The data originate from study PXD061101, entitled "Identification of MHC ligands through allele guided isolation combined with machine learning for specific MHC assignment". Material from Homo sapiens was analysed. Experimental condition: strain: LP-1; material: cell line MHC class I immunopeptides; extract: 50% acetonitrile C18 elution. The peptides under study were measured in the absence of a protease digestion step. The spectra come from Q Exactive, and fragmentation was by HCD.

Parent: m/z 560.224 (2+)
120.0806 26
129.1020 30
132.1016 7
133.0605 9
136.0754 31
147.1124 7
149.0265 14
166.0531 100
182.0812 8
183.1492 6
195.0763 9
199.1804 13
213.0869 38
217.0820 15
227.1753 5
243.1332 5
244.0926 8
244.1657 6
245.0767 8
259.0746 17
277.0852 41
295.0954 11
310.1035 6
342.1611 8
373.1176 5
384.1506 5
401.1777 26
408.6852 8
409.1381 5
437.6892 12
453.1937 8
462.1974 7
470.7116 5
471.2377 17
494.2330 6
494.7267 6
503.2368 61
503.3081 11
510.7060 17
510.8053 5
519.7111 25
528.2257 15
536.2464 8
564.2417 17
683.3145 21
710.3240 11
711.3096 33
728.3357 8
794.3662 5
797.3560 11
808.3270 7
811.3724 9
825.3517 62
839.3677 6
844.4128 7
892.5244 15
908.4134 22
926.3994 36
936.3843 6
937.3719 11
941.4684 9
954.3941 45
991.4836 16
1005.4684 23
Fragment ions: 166.0531 y1 | 295.0954 y2 | 409.1381 y3 | 245.0767 b2 | 401.1777 b3 | 564.2417 b4 | 711.3096 b5 | 825.3517 b6 | 954.3941 b7 | 277.0852 y2-18 | 811.3724 y6-64 | 384.1506 b3-17 | 808.3270 b6-17 | 936.3843 b7-18 | 937.3719 b7-17 | 217.0820 a2 | 536.2464 a4 | 683.3145 a5 | 797.3560 a6 | 926.3994 a7 | 528.2257 parent-64^2+ | 244.0926 int NE | 120.0806 imm. F | 136.0754 imm. Y
First choice: DERYFNEM[+15.9949]
Match confidence: 99%
Modified residues: oxidation on M8
Chemical formula: C47H66N12O18S
Bonds covered: 6 of 7
Organism: Homo sapiens